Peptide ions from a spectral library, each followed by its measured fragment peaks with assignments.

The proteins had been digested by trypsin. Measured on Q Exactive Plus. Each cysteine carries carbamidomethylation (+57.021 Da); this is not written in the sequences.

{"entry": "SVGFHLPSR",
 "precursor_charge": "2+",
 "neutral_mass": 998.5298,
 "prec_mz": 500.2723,
 "x": [70.0657, 72.0813, 74.0606, 84.0449, 84.0813, 86.0969, 87.0555, 88.0398, 101.0710, 102.0554, 110.0714, 112.0873, 114.0917, 115.0871, 119.0817, 120.0807, 129.1021, 130.0861, 136.0751, 138.0656, 141.1026, 143.0810, 147.1127, 157.0976, 158.0917, 159.1125, 169.0970, 175.1187, 177.1025, 187.1072, 189.0865, 207.1131, 217.0809, 223.1550, 244.1285, 251.1495, 273.9923, 275.1235, 285.1349, 305.1764, 329.1939, 341.1929, 342.1499, 359.2030, 363.2029, 378.7076, 398.2156, 407.2214, 455.2426, 456.7546, 472.2860, 489.2238, 528.2567, 609.3448, 611.2955, 613.3448, 662.3175, 682.3412, 756.4064, 757.3574, 764.3479, 796.4132, 813.4341, 856.4268],
 "h": [399, 581, 117, 82, 123, 348, 71, 24, 26, 32, 430, 29, 64, 160, 26, 468, 149, 42, 83, 21, 33, 69, 71, 22, 26, 999, 24, 178, 81, 317, 29, 76, 23, 92, 211, 140, 22, 23, 42, 155, 30, 32, 188, 708, 84, 25, 24, 153, 118, 38, 531, 42, 103, 497, 27, 37, 29, 30, 34, 78, 76, 26, 696, 25],
 "ann": ["imm(P)", "imm(V)", "", "", "", "imm(L/I)", "", "", "", "", "imm(H)", "imm(R-NH3)", "", "", "", "imm(F)", "internal VG-CO", "", "", "", "", "", "", "internal VG", "y1-NH3", "a2", "b2-H2O", "y1", "", "b2", "", "", "", "internal HL-CO", "b3", "internal HL", "", "", "internal FH", "y5++", "", "y3-H2O", "", "y3", "", "y6++", "y7-H2O++", "y7++", "internal GFHL", "y8++", "y4", "", "b5", "y5", "", "", "", "", "y6", "", "", "y7-NH3", "y7", ""]}
Conf.: 99%

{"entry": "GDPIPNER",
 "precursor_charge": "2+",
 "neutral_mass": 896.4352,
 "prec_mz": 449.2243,
 "x": [66.1949, 70.0657, 72.0813, 84.0810, 86.0969, 101.0709, 110.0703, 115.0869, 127.0503, 129.1019, 136.0754, 145.0604, 173.0549, 175.1190, 178.0516, 183.1487, 186.1224, 210.0237, 211.1435, 258.1328, 270.1071, 355.1964, 498.2298, 515.2559, 537.3111, 628.3365, 725.3912],
 "h": [39, 349, 13, 21, 21, 16, 12, 18, 92, 44, 55, 39, 66, 42, 18, 475, 12, 14, 114, 21, 142, 22, 56, 999, 20, 23, 107],
 "ann": ["", "imm(P)", "", "", "imm(L/I)", "", "", "", "", "", "", "a2", "b2", "y1", "", "internal PI-CO", "", "", "internal PI", "y4++", "b3", "", "y4-NH3", "y4", "", "y5", "y6"]}
Conf.: 99%

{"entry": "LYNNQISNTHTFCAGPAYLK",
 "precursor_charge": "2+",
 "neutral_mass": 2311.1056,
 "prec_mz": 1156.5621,
 "x": [320.7084, 423.2641, 505.2383, 591.3453, 633.2978, 648.3638, 879.4348, 1127.5492, 1264.6046, 1286.6112, 1365.6687, 1479.7147, 1548.7183, 1566.7371, 1679.8262, 1721.7766],
 "h": [146, 138, 142, 268, 500, 527, 189, 241, 190, 167, 188, 168, 194, 999, 171, 248],
 "ann": ["", "y3", "b4", "y5", "b5", "y6", "y8", "y10", "y11", "b11", "y12", "y13", "y14-H2O", "y14", "y15", "b15"]}
Conf.: 99%

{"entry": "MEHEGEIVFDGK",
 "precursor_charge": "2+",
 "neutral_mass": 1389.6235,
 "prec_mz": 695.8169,
 "x": [104.0532, 110.0715, 120.0807, 129.1020, 130.0863, 136.0751, 138.0655, 145.0966, 147.1126, 173.0916, 182.0807, 186.1238, 187.1073, 188.0740, 189.0868, 204.1337, 217.0822, 223.1069, 233.0954, 235.1446, 239.1141, 249.0985, 251.1023, 263.1022, 263.1388, 267.1081, 270.1530, 301.1502, 319.1593, 332.1600, 345.1428, 350.1693, 380.1368, 396.1523, 398.1491, 424.1466, 453.1711, 466.2288, 468.2319, 469.2474, 527.1906, 565.2940, 565.7755, 566.2595, 578.2275, 584.2110, 665.3222, 678.3781, 713.2570, 798.3447, 826.3376, 864.4421, 925.4064, 927.4175, 975.4674, 993.4877, 1002.4828, 1130.5303, 1187.4918, 1218.5735, 1259.5725],
 "h": [66, 854, 182, 360, 128, 278, 62, 234, 162, 69, 66, 178, 40, 43, 39, 999, 41, 365, 146, 243, 142, 126, 253, 36, 161, 398, 38, 50, 457, 196, 65, 121, 128, 40, 505, 65, 63, 589, 53, 150, 182, 224, 337, 49, 47, 75, 168, 73, 415, 75, 446, 559, 213, 153, 71, 483, 63, 222, 164, 51, 45],
 "ann": ["imm(M)", "imm(H)", "imm(F)", "y1-H2O", "y1-NH3", "", "", "", "y1", "", "", "y2-H2O", "y2-NH3", "", "", "y2", "", "", "a2", "", "internal EH-CO", "internal EH-H2O", "", "internal FD", "", "internal EH", "", "y3-H2O", "y3", "", "", "", "b3-H2O", "internal EHE", "b3", "", "internal EHEG", "y4", "", "", "b4", "y5", "y10++", "", "", "b5", "", "y6", "b6", "a7", "b7", "y8", "b8", "", "y9-H2O", "y9", "", "y10", "b10", "", "y11"]}
Conf.: 99%